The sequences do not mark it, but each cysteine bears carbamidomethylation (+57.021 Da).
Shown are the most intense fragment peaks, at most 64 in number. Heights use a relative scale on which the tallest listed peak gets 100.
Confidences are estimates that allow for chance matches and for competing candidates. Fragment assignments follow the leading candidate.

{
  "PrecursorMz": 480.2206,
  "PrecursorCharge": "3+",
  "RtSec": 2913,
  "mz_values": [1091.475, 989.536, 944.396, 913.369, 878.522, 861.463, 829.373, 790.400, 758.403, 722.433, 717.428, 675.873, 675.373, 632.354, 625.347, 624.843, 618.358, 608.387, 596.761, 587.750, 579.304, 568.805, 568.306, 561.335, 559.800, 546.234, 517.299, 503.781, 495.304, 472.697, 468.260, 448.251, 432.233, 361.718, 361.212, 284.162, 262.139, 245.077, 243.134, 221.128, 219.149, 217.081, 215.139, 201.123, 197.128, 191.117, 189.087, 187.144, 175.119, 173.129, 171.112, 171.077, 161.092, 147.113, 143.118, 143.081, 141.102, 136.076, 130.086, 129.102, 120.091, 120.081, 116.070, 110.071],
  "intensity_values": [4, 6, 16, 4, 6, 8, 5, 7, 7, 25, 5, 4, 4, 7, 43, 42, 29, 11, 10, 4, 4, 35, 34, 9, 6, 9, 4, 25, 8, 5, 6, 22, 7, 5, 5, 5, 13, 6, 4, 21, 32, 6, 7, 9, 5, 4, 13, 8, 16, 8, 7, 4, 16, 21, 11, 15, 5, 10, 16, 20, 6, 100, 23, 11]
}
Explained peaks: F immonium = 120.081, a2 = 219.149, y1 = 147.113, y1-H2O = 129.102, y8 = 944.396, y1-NH3 = 130.086, y2 = 262.139, H immonium = 110.071, y10++ = 596.761, y9++ = 546.234, y8++ = 472.697, y3 = 361.212, y7 = 829.373, y10-H2O++ = 587.750, y9 = 1091.475
Sequence: FVTFDDHDTVDK
Match confidence: 0.99
Theoretical neutral mass: 1437.6412 Da
Intensity explained: 32%
Observed mass: 1437.640 Da
Cleavage: one end was not made by the enzyme

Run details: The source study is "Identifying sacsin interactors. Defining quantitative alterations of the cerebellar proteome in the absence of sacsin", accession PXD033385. The study covers Homo sapiens and Mus musculus. Experimental condition: strain: C57BL/6; material: cerebellum; genotype: Sacs knockout; extract: whole tissue lysate (8 M urea); method: Orbitrap Exploris 480. Enzyme: trypsin. Fragmented by HCD.